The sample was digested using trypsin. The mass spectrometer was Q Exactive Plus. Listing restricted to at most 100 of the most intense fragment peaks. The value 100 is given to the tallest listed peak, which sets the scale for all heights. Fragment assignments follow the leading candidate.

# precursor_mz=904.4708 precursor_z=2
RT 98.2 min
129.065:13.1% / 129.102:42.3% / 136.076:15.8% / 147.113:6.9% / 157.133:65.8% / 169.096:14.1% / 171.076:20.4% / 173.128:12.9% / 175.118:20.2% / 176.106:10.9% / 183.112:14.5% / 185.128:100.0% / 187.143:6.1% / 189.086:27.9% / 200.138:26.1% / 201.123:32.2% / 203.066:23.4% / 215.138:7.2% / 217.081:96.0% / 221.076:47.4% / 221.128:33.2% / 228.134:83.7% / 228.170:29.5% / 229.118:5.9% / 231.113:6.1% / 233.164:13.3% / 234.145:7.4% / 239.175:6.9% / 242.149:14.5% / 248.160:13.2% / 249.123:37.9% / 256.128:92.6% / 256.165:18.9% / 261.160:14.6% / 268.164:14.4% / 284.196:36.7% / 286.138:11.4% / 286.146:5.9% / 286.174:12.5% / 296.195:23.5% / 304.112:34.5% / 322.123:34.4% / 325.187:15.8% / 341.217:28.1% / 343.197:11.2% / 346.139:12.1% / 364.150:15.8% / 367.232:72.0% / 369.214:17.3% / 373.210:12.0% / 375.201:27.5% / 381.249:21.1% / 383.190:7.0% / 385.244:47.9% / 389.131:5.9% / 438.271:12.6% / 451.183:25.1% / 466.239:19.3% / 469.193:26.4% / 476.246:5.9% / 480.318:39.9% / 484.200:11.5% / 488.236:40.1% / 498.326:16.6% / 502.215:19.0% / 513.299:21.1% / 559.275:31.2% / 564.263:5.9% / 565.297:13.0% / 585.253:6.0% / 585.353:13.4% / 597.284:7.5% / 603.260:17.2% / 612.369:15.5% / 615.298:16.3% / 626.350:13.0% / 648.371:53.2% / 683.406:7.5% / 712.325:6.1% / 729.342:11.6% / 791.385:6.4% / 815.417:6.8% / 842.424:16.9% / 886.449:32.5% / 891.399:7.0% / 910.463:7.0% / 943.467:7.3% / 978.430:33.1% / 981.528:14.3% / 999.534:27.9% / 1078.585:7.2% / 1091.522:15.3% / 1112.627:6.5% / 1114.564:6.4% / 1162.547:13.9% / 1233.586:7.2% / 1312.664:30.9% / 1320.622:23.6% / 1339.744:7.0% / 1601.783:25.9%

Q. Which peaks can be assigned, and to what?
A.
157.133: a2
185.128: b2
203.066: y2-18
221.076: y2
284.196: b3
286.138: GDI internal
304.112: y3-18
322.123: y3
341.217: IIN internal
346.139: FTD-18 internal
364.150: FTD internal
367.232: b4-18
375.201: NLF internal
385.244: b4
389.131: SEGD internal
451.183: y4-18
469.193: y4
476.246: NLFT internal
480.318: b5-18
498.326: b5
564.263: y5-18
585.353: b6
791.385: y7-18
886.449: b9
981.528: b10-18
999.534: b10
1112.627: b11
1339.744: b13

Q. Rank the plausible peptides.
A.
  AIVTLSEGDIINLFTDS	0.99

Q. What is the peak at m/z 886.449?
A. The signal at m/z 886.449 is annotated b9: the first 9 residues (AIVTLSEGD), charge 1+.

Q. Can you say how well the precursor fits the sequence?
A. Error +1.1 ppm vs. calculated m/z 904.4698.

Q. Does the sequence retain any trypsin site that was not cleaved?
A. No missed sites.